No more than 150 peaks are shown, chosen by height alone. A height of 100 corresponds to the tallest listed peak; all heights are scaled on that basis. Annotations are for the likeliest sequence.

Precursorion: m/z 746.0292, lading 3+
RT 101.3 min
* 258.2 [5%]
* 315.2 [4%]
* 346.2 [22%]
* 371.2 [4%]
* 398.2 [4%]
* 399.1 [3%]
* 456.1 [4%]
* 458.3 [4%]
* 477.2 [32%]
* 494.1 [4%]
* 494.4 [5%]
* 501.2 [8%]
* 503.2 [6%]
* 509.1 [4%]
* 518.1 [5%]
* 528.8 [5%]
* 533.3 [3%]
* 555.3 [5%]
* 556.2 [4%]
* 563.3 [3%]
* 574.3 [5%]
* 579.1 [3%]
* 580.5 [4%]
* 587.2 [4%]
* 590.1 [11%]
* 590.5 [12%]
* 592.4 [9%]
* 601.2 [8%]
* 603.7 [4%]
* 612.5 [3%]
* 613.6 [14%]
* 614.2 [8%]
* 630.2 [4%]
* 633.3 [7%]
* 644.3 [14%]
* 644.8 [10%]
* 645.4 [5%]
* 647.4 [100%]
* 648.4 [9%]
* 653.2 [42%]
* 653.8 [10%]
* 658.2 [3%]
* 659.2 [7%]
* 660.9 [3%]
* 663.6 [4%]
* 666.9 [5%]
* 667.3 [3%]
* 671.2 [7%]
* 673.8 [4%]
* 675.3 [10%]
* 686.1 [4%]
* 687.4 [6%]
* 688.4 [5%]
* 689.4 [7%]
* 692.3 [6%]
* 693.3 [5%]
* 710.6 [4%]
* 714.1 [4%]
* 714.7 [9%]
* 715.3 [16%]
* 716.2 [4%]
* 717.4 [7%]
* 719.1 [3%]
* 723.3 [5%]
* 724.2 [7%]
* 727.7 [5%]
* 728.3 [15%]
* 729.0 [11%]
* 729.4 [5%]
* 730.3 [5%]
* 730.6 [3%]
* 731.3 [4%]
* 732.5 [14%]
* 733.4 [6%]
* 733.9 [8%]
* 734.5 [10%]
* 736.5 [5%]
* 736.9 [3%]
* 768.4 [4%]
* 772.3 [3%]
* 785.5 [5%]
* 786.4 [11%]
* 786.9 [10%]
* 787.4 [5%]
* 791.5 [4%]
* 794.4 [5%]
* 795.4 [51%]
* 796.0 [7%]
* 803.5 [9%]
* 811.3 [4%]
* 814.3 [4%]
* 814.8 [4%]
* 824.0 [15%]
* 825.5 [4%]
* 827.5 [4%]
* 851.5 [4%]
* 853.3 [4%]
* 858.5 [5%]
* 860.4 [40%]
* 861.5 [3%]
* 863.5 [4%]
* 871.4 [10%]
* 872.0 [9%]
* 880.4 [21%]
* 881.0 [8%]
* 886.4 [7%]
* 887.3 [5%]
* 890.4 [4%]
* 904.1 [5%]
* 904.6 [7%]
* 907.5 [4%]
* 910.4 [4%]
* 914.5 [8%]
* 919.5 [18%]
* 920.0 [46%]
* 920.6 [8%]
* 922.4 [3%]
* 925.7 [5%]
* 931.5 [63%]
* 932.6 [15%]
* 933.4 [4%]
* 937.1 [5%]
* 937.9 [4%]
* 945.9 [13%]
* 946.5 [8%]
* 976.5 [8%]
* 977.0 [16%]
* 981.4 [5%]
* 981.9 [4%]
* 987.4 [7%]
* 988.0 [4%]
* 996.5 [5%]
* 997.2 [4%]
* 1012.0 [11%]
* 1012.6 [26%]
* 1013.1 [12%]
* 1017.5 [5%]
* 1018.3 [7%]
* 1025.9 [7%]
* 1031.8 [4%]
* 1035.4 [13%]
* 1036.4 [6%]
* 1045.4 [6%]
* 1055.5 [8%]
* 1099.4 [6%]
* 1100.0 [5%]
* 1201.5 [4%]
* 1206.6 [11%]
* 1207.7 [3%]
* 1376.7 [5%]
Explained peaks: 346.2 -> y3 +AQK, 477.2 -> y4 +M, 590.5 -> y5 +L, 647.4 -> y6 +G, 860.4 -> y8 +NV, 931.5 -> y9 +A, 371.2 -> b4, 633.3 -> b6 +FD, 732.5 -> b7 +V, 803.5 -> b8 +A, 1035.4 -> b10 +TM, 1206.6 -> b12 +GN, 653.2 -> b13^2 +V, 1376.7 -> b14 +A, 795.4 -> b16^2 +NV, 824.0 -> b17^2 +G, 880.4 -> b18^2 +L, 945.9 -> b19^2 +M, 1012.6 -> y10-18, 501.2 -> b5-17, 715.3 -> b7-17, 886.4 -> b9-18, 644.3 -> b13-18^2, 786.4 -> b8-17 or b16-18^2, 648.4 -> y6 13C, 716.2 -> b7-17 13C, 733.4 -> b7 13C, 861.5 -> y8 13C, 887.3 -> b9-18 13C, 932.6 -> y9 13C, 1036.4 -> b10 13C, 1207.7 -> b12 13C
First choice: ANGQFDVATMGNVANVGLMAQK
Certainty: secure, 99%
Precursor mass error: -5.3 ppm
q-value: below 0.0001
Stretches of unproven order: A1-Q4, F5-D6, T9-M10, G11-N12, N15-V16, A20-K22

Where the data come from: Organism: Prymnesium parvum. Sample details: strain: 12B1; material: lyophilized cell pellet; extract: tryptic peptides (urea/SDS lysate). The sample was digested using trypsin. For these measurements the instrument was Orbitrap Fusion and fragmentation was done by CID. Expect fragment mass errors of up to 0.5 m/z.